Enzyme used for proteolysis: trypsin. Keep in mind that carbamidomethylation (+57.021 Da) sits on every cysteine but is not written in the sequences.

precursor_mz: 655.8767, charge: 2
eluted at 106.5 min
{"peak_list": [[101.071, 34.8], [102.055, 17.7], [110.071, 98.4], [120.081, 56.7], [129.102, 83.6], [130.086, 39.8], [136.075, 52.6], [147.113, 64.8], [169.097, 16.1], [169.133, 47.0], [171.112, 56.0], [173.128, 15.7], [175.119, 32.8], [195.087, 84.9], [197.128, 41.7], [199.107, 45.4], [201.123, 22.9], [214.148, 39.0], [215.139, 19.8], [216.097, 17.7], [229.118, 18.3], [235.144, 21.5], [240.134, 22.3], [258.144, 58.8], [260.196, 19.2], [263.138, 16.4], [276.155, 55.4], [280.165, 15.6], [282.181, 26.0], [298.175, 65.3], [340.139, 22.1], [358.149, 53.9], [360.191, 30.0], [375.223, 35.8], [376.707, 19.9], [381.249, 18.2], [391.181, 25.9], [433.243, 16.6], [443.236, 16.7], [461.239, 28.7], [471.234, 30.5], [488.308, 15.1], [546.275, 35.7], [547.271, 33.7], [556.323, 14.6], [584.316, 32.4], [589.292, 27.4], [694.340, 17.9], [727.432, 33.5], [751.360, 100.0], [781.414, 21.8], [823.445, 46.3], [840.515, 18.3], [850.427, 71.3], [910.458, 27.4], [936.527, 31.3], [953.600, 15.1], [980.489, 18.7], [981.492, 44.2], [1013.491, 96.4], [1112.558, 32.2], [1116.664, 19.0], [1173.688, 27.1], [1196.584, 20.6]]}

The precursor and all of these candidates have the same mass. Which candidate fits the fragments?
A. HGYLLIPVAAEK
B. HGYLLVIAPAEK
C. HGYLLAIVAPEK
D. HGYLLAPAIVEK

HGYLLAPAIVEK (D).

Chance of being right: 0.99
Peak annotations: imm. H at 110.07; b2 at 195.09; y1-H2O at 129.10; y1 at 147.11; y2-H2O at 258.14; y2 at 276.16; b3 at 358.15; imm. Y at 136.08; b8 at 823.45; y1-NH3 at 130.09; y3 at 375.22; y7 at 727.43; b5 at 584.32; b9 at 936.53; b4 at 471.23; y11 at 1173.69; internal-LAP at 282.18; internal-APA at 240.13; b3-H2O at 340.14; b7++ at 376.71; y10 at 1116.66; y8 at 840.52; internal-PAIV at 381.25; imm. E at 102.06; a4 at 443.24; y4 at 488.31; y9 at 953.60; a5 at 556.32
Further peaks fit a co-eluting peptide: TPVYVGFGVDEK (2+), giving b2 at 199.11; b3 at 298.18; y3 at 391.18; b4 at 461.24; y5 at 547.27; y6 at 694.34; y7 at 751.36; y8 at 850.43; y9 at 1013.49; y10 at 1112.56